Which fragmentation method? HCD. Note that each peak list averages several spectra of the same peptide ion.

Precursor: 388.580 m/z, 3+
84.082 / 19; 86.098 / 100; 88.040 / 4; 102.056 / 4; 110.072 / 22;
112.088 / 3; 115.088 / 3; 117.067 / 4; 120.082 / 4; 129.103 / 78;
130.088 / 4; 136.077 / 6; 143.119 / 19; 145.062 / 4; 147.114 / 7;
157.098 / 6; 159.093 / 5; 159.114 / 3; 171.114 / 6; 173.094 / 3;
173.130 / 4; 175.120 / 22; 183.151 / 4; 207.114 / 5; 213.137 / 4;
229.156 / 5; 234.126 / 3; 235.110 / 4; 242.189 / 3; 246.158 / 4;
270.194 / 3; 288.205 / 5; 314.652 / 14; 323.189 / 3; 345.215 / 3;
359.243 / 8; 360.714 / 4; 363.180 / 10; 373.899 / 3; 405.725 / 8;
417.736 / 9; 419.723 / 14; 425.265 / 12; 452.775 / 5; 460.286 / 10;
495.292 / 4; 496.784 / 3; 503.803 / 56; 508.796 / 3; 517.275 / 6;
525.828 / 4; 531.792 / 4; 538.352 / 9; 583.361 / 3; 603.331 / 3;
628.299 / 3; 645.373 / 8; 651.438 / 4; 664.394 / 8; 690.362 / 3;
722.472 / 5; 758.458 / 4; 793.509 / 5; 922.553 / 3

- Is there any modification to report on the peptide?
  No modification to report.

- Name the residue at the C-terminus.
  Arginine (R).

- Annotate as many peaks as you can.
  y1 = 175.120, y2 = 288.205, y3 = 425.265, y3 2+ = 213.137, y4 = 538.352, y5 = 651.438, y6 = 722.472, y7 = 793.509, y8 = 922.553, y9 2+ = 525.828, b2 = 242.189, y2-H2O = 270.194, y8-H2O 2+ = 452.775, b5-H2O = 495.292, immonium K-NH3 = 84.082, immonium L/I = 86.098, immonium E = 102.056, immonium H = 110.072, immonium R-NH3 = 112.088

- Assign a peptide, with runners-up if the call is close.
  IKEAALLHIR (99%)

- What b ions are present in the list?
  b2.

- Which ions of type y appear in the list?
  y1, y2, y3, y4, y5, y6, y7, y8 and y9.

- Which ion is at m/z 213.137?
  The ion at m/z 213.137 is y3 2+, corresponding to the last 3 residues (HIR), charge 2+.

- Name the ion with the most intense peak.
  m/z 86.098 is immonium L/I: the immonium ion of leucine or isoleucine.